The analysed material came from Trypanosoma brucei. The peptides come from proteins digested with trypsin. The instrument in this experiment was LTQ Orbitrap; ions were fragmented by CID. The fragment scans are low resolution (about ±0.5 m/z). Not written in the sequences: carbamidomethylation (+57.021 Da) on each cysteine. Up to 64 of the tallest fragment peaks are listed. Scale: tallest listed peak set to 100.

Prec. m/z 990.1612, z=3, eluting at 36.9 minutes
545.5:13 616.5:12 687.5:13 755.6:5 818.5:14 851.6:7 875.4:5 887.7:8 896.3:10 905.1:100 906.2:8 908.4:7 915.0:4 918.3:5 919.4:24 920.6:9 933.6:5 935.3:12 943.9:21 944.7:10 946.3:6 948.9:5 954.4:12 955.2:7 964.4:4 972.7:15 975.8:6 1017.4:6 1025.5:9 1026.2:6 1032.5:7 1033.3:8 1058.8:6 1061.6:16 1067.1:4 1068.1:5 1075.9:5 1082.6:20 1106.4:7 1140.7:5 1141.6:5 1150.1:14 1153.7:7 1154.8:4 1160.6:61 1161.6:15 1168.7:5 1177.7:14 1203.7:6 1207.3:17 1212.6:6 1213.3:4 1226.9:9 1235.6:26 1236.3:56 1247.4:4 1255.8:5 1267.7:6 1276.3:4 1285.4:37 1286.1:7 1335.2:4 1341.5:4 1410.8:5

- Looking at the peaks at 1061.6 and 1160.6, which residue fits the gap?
  Gap 99.0: valine (V), residue mass 99.1.

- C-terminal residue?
  Arginine (R).

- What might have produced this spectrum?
  VSNVVGDSFRVPSNNENAYTMAASAVLR
ID confidence: 99%

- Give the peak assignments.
  545.5 is y5 | 616.5 is y6 | 687.5 is y7 | 818.5 is y8 | 905.1 is y17^2+ | 908.4 is b17^2+ | 919.4 is y9 | 943.9 is b18^2+ | 954.4 is y18^2+ | 1025.5 is b19^2+ | 1032.5 is y19^2+ | 1061.6 is b10 | 1082.6 is y10 | 1153.7 is y11 | 1154.8 is y11 isotope | 1160.6 is b11 | 1161.6 is b11 isotope | 1207.3 is y22^2+ | 1212.6 is b23^2+ | 1235.6 is y23^2+ | 1267.7 is y12 | 1285.4 is y24^2+

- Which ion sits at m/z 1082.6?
  Peak m/z 1082.6 -> y10: the last 10 residues (YTMAASAVLR), charge 1+.

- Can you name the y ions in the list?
  y5, y6, y7, y8, y9, y10, y11, y12, y17, y18, y19, y22, y23 and y24.

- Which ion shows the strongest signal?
  The signal at m/z 905.1 corresponds to y17^2+, namely the last 17 residues (PSNNENAYTMAASAVLR), charge 2+.